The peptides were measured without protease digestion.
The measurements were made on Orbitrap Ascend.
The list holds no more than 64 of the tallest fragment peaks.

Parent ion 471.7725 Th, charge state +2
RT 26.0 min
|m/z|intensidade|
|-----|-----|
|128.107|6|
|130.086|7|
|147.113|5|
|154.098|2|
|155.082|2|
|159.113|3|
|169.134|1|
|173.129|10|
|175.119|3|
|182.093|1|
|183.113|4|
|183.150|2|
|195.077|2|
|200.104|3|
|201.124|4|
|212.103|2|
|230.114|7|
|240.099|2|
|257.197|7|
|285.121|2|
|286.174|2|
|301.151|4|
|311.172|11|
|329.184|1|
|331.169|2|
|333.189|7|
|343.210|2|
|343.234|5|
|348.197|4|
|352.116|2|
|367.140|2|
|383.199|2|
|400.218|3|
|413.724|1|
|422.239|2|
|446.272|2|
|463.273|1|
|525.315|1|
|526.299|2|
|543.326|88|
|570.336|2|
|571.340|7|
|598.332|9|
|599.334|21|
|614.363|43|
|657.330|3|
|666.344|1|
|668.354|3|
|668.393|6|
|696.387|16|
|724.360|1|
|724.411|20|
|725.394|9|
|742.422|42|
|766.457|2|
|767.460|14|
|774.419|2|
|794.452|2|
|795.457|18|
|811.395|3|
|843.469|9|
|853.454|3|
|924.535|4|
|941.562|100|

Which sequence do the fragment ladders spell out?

The precursor has m/z 471.7725 and charge 2+, which gives a neutral mass of 941.530 Da.

The y ions, taken from the C-terminus, build up from water plus a proton (19.018):
y1 175.119: +156.101 = R
y3 333.189: +158.070 = a gap that fits A + S, or G + T (order open)
y4 446.272: +113.083 = L/I
y5 543.326: +97.054 = P
y6 614.363: +71.037 = A
y7 742.422: +128.059 = Q
y8 843.469: +101.047 = T
MH+ - last y ion: 99.07 = V

b series, N-terminal residue first, counted from a proton (1.007):
b2 201.124: +200.117 = a gap that fits L/I + S, or T + V (order open)
b3 329.184: +128.060 = Q
b4 400.218: +71.034 = A

So far the sequence reads VTQAPL[158.070 Da]R, with masses in place of the unread parts. Any L could be I.

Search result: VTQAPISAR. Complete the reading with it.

- SA: calculated 158.069, observed 158.070
The whole peptide comes to 941.529 Da, against 941.530 measured.

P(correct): 0.99
Explained peaks:
173.129,a2
175.119,y1
183.113,b2-H2O
200.104,internal-QA
201.124,b2
212.103,internal-TQ-H2O
230.114,internal-TQ
301.151,internal-TQA
311.172,b3-H2O
329.184,b3
333.189,y3
400.218,b4
413.724,y8-NH3²⁺
422.239,y8²⁺
446.272,y4
525.315,y5-H2O
526.299,y5-NH3
543.326,y5
614.363,y6
724.411,y7-H2O
725.394,y7-NH3
742.422,y7
843.469,y8